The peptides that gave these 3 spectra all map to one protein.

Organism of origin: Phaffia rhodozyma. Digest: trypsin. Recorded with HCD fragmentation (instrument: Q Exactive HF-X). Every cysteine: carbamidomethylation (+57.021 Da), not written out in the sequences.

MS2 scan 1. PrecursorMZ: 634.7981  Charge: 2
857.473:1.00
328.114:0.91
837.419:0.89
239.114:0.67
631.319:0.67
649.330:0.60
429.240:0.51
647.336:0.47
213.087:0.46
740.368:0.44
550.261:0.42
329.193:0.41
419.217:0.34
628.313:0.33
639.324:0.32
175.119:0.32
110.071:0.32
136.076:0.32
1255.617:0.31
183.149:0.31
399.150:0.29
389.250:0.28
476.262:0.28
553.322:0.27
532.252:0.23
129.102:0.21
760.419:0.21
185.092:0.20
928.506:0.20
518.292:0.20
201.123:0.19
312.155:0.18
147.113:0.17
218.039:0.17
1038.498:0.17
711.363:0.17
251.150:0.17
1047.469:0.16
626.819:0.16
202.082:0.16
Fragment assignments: y(1) at 175.119, y(3) at 329.193, y(4) at 476.262, y(5) at 639.324, y(6) at 740.368, y(7) at 837.419, y(7)^2+ at 419.217, y(9) at 1038.498, b(2)-H2O at 213.087, immonium Y at 136.076
Top hit: ETSNPTYFPGR
ID confidence: secure, 99%

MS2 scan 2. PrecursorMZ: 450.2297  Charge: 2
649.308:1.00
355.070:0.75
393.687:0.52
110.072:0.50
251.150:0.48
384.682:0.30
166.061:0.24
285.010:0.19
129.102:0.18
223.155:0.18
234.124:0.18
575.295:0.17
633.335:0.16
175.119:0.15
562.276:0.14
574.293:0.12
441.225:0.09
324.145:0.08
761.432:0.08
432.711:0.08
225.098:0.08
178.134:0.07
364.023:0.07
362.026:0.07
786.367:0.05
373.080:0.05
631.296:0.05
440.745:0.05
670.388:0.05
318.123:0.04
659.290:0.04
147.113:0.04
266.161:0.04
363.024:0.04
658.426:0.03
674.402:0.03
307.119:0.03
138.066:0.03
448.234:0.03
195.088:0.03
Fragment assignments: y(1) at 175.119, y(3) at 448.234, y(4) at 562.276, y(5) at 649.308, y(6) at 786.367, y(6)^2+ at 393.687, b(2) at 251.150, y(2)-NH3 at 318.123, y(5)-H2O at 631.296, y(6)-H2O^2+ at 384.682, a(2) at 223.155, p-H2O^2+ at 441.225, HS internal at 225.098, immonium H at 110.072
Top hit: LHSNLCR
ID confidence: secure, 99%

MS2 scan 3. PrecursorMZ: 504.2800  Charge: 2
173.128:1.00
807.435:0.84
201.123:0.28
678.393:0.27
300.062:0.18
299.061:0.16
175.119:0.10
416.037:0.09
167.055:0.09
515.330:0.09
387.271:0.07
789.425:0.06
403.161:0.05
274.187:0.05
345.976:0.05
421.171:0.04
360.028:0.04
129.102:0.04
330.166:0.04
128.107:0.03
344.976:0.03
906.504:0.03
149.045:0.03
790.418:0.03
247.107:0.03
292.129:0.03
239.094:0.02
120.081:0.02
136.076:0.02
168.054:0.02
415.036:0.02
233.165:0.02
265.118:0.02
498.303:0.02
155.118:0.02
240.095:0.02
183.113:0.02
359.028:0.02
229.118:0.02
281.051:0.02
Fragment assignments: y(1) at 175.119, y(2) at 274.187, y(3) at 387.271, y(4) at 515.330, y(5) at 678.393, y(6) at 807.435, y(7) at 906.504, b(2) at 201.123, b(3) at 330.166, y(4)-NH3 at 498.303, y(6)-H2O at 789.425, b(2)-H2O at 183.113, a(2) at 173.128, VE internal at 229.118, YQ internal at 292.129, EYQ-H2O internal at 403.161, EYQ internal at 421.171, immonium Y at 136.076
Top hit: TVEYQIVR
ID confidence: secure, 99%

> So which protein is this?
Phenylalanine--tRNA ligase beta subunit (A0A0F7SK82).

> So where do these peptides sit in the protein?
LHSNLCR (141-147), TVEYQIVR (442-449), ETSNPTYFPGR (540-550).

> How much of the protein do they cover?
Sequence coverage is 4% (26 of 644 residues).